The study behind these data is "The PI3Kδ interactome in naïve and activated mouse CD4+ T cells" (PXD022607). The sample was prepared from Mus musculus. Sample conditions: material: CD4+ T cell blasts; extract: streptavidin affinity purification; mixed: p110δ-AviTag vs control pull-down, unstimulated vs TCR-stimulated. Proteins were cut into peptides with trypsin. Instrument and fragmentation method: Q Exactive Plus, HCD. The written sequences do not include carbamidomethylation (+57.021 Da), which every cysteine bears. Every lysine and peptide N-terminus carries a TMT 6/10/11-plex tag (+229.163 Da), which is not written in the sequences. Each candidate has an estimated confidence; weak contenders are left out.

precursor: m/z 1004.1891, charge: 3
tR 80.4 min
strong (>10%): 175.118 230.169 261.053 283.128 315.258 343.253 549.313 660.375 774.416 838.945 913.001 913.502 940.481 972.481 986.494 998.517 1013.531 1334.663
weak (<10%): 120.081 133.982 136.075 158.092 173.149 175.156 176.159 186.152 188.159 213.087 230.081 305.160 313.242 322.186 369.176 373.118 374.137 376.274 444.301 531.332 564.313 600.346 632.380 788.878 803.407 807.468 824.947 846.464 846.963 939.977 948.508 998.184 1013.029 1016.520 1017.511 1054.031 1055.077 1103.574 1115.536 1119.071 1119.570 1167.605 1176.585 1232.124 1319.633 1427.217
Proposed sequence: ITSENPDEGFKPSSGTVQELNFR - confident, 99%
PTMs: only the fixed ones; Molecular formula: C126[13C]8H210N32[15N]2O44; Calculated mass: 3009.5449 Da; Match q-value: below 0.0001; Precursor neutral mass: 3009.545 Da; Residues the ladder does not order: P6-D7, G9-F10, P12-E19, L20-N21
Ion assignments: [(230.17, "intact tag"), (1334.66, "y12"), (343.25, "b1"), (175.12, "y1"), (838.95, "b11^2+"), (774.42, "b5"), (315.26, "a1"), (1013.53, "y16^2+ iso1"), (986.49, "b7"), (660.38, "b4"), (549.31, "y4"), (998.52, "precursor-NH3^3+"), (444.30, "b2"), (120.08, "immonium F"), (948.51, "y15^2+"), (1013.03, "y16^2+"), (1119.57, "y18^2+ iso1"), (531.33, "b3"), (846.96, "y13^2+ iso1"), (632.38, "a4"), (322.19, "y2"), (158.09, "y1-NH3"), (213.09, "internal PD"), (1115.54, "b8"), (1319.63, "b10"), (846.46, "y13^2+"), (305.16, "y2-NH3"), (1119.07, "y18^2+"), (998.18, "precursor-H2O^3+")]